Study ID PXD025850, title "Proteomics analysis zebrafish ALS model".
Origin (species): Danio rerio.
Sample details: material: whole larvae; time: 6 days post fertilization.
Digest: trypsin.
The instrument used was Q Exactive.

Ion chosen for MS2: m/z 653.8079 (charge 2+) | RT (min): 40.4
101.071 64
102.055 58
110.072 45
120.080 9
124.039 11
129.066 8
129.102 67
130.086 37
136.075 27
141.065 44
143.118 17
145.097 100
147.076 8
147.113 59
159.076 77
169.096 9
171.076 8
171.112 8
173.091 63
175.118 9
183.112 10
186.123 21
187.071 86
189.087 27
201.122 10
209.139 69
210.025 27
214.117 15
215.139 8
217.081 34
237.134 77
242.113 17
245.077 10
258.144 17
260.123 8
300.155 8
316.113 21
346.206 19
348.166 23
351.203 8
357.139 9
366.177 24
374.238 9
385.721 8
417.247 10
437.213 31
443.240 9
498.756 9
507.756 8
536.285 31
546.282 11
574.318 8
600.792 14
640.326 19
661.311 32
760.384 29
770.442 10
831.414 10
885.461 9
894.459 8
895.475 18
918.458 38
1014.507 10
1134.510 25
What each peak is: Q immonium = 101.071 | E immonium = 102.055 | y(1)-H2O+ = 129.102 | y(1)-NH3+ = 130.086 | a(2)+ = 145.097 | y(1)+ = 147.113 | b(2)+ = 173.091 | b(3)-H2O+ = 242.113 | y(2)-NH3+ = 258.144 | b(3)+ = 260.123 | DEA internal = 316.113 | y(3)+ = 346.206 | y(4)+ = 417.247 | y(5)+ = 546.282 | y(6)+ = 661.311 | y(7)+ = 760.384 | y(8)+ = 831.414 | y(9)+ = 918.458 | y(11)+ = 1134.510
Likeliest peptide: TASESAVDEAAQK
Confidence: confident, 99%
Modified residues: none | Formula: C52H87N15O24 | Theoretical neutral mass: 1305.6048 Da | Mass error: -2.7 ppm | Matched intensity: 42% | Bond coverage: 10 of 12 | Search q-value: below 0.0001 | From protein: Protein piccolo isoform X1 (pcloa, A0AC58J9N3) | Residues: 2261-2273 | Organism: Danio rerio | Order taken from the database: T1-A2, A11-Q12